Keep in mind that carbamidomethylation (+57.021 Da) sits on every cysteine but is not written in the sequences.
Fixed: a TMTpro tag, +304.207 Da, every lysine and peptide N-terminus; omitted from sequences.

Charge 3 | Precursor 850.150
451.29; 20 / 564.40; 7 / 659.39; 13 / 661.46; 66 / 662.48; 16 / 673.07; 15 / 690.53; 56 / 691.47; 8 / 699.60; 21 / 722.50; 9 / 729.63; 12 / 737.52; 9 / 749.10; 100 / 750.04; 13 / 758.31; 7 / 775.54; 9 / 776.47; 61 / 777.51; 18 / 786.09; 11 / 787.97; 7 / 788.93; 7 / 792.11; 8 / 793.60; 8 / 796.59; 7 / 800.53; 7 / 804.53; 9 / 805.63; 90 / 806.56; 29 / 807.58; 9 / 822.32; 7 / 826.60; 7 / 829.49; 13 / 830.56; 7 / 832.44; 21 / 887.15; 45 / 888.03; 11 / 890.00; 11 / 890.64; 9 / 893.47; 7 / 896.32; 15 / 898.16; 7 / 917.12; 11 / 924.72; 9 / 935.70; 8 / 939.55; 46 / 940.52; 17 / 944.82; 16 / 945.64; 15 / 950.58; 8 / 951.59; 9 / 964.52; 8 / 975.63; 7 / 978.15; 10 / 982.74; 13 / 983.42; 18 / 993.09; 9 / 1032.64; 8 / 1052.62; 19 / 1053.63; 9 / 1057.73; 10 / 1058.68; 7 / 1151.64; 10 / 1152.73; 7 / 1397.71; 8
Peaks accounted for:
mz,ion
451.29,y(1)
564.40,y(2)
659.39,b(4)
661.46,y(3)
662.48,y(3) isotope
690.53,b(11)-H2O^2+
699.60,b(11)^2+
749.10,b(12)^2+
776.47,y(4)
777.51,y(4) isotope
796.59,b(13)-H2O^2+
805.63,b(13)^2+
887.15,b(14)^2+
935.70,b(15)-H2O^2+
939.55,y(5)
940.52,y(5) isotope
964.52,b(7)
993.09,b(16)^2+
1052.62,y(6)
1053.63,y(6) isotope
1151.64,y(7)
1152.73,y(7) isotope
1397.71,b(11)
Putative peptide: GLLAFGTSCSVVLYDPLK - 0.99
Mods: only the fixed ones | Organism: Homo sapiens | Precursor neutral mass: 2547.428 Da | Order not shown by the fragments: G1-A4, F5-T7, S8-V11

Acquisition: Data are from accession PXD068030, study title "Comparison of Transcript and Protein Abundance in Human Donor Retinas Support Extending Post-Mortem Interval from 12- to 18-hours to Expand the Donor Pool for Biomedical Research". Species sampled: Homo sapiens. Experimental condition: material: retina (macular punch inferior to fovea); mixed in multiplex: post-mortem interval 12 h and 18 h, 7 donors; fraction: high pH fraction 35% acetonitrile. Proteolysis was carried out with trypsin. The spectra come from Orbitrap Eclipse, and fragmentation was by CID. Expect fragment mass errors of up to 0.5 m/z.